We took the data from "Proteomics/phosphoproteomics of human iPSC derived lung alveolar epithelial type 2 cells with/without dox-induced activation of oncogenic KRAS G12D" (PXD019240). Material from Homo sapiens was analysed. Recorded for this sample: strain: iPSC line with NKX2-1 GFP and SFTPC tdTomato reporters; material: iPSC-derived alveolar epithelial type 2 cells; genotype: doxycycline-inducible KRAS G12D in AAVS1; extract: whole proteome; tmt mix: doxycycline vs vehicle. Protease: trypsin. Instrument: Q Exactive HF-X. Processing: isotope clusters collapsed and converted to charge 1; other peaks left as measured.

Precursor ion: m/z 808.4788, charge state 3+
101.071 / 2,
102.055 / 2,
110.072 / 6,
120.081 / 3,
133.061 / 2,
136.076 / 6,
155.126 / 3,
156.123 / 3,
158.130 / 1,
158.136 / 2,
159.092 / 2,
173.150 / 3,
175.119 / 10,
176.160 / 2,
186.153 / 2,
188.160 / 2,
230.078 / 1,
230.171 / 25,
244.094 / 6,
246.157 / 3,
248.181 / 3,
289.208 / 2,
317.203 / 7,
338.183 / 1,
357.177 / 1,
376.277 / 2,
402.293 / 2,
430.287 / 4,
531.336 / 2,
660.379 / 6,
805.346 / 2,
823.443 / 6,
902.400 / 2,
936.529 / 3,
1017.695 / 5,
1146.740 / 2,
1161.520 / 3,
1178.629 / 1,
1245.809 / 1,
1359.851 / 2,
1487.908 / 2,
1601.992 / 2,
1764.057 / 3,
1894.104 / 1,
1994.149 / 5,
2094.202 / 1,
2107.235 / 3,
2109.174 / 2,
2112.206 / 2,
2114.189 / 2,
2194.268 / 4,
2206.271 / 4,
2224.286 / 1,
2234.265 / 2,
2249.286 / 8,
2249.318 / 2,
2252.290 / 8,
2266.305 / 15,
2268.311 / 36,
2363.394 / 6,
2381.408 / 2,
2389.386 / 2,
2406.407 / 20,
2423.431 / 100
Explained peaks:
175.119  y1
1017.695  y4
1146.740  y5
1245.809  y6
1359.851  y7
1487.908  y8
1764.057  y10
1994.149  y12
2107.235  y13
317.203  b1
430.287  b2
531.336  b3
660.379  b4
823.443  b5
936.529  b6
1178.629  b8
2249.318  b13
289.208  a1
402.293  a2
2423.431  precursor
101.071  imm(Q)
102.055  imm(E)
136.076  imm(Y)
230.171  whole tag
Rank 1: [+229.1629]-SLTEYLQNVEQK[+229.1629]K[+229.1629]R - near certain
Mods: a TMT 6/10/11-plex tag on the N-terminus, a TMT 6/10/11-plex tag on K12 and a TMT 6/10/11-plex tag on K13; Chemical formula: C99[13C]12H186N25[15N]3O31; Monoisotopic mass: 2422.4152 Da; Intensity explained: 54%; Bonds covered: 11 of 13; Protein match: Kinesin-1 heavy chain (KIF5B, P33176); Position in protein: 645-658; Neutral mass: 2422.415 Da